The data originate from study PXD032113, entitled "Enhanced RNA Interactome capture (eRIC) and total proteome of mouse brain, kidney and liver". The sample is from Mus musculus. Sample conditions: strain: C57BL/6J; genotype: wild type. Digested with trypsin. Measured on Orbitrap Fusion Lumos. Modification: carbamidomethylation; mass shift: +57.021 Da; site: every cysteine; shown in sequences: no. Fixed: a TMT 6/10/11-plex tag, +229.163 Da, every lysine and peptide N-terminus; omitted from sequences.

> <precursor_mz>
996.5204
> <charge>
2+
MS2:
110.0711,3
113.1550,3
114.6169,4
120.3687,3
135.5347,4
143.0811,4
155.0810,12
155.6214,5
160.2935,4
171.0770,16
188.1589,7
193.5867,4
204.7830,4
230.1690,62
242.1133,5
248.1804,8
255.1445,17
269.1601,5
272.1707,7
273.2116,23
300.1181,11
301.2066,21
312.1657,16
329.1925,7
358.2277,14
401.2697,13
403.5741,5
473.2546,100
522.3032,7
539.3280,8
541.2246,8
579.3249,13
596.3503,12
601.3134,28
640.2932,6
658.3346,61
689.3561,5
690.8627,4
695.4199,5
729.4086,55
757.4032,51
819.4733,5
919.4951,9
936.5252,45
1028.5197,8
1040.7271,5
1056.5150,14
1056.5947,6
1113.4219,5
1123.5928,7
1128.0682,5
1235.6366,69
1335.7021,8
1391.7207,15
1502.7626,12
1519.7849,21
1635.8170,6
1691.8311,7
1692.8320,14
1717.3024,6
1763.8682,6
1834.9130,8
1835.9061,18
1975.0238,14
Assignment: AGDQGVP[Oxidation]GEP[Oxidation]GAVGPLGPR (more likely than not)
Neutral mass: 1991.026 Da
Matched peaks: [(143.08, "P[Oxidation]G-CO internal"), (155.08, "GP internal"), (171.08, "P[Oxidation]G internal"), (230.17, "intact tag"), (242.11, "P[Oxidation]GA internal"), (255.14, "y2-NH3+"), (272.17, "y2+"), (273.21, "a1+"), (300.12, "P[Oxidation]GE internal"), (301.21, "b1+"), (312.17, "y3-NH3+"), (329.19, "y3+"), (358.23, "b2+"), (473.25, "b3+"), (522.30, "y5-NH3+"), (539.33, "y5+"), (541.22, "P[Oxidation]GEP[Oxidation]GA internal"), (579.32, "y6-NH3+"), (596.35, "y6+"), (601.31, "b4+"), (658.33, "b5+"), (695.42, "y7+"), (729.41, "a6+"), (757.40, "b6+"), (919.50, "y10-NH3+"), (936.53, "y10+"), (1028.52, "a9+"), (1056.52, "b9+"), (1235.64, "y13+"), (1391.72, "y15+"), (1502.76, "y16-NH3+"), (1519.78, "y16+"), (1691.83, "y18+"), (1692.83, "y18+ M+1")]